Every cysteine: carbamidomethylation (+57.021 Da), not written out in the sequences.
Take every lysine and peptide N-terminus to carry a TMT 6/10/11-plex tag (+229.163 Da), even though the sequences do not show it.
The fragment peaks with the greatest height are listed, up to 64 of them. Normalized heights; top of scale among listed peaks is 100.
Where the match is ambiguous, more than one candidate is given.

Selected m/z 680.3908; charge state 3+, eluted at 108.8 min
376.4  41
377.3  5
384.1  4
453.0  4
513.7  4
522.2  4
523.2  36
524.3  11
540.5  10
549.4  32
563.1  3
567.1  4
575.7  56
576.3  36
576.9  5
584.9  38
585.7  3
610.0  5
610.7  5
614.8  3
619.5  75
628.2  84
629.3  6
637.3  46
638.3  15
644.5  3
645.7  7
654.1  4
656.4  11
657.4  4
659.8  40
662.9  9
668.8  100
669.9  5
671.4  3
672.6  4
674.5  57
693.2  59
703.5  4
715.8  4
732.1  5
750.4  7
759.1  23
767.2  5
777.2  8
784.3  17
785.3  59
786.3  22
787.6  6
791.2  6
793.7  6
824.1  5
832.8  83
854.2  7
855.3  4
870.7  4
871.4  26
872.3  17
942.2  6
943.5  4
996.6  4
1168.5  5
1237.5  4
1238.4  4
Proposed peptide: LTVLEPNTASFNFK
Confidence: secure, 99%
Mods: only the fixed ones
Elemental formula: C89[13C]8H153N19[15N]2O26
Calculated monoisotopic mass: 2038.1505 Da
Intensity explained: 60%
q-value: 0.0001
Protein match: Phosphatidylinositol-3,5-bisphosphate 3-phosphatase MTMR6 (Mtmr6, Q8VE11)
Protein positions: 480-493
Stretches of unproven order: L1-L4, P6-N7
Fragment assignments:
- 376.4: y1
- 377.3: y1 iso1
- 522.2: y7++
- 523.2: y2
- 524.3: y2 iso1
- 540.5: b8-H2O++
- 549.4: b8++
- 575.7: b9-H2O++
- 584.9: b9++
- 628.2: y9++ or b10++
- 637.3: y3
- 638.3: y3 iso1
- 656.4: b4
- 657.4: b4 iso1
- 674.5: precursor-H2O+++
- 759.1: b12++
- 784.3: y4
- 785.3: b5
- 786.3: b5 iso1
- 832.8: b13++
- 871.4: y5
- 872.3: y5 iso1
- 996.6: b7
- 1168.5: b9

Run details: The sample was obtained from Mus musculus. enzyme=trypsin. Fragmentation technique: CID. Fragments were measured at unit resolution, so match them within 0.5 m/z.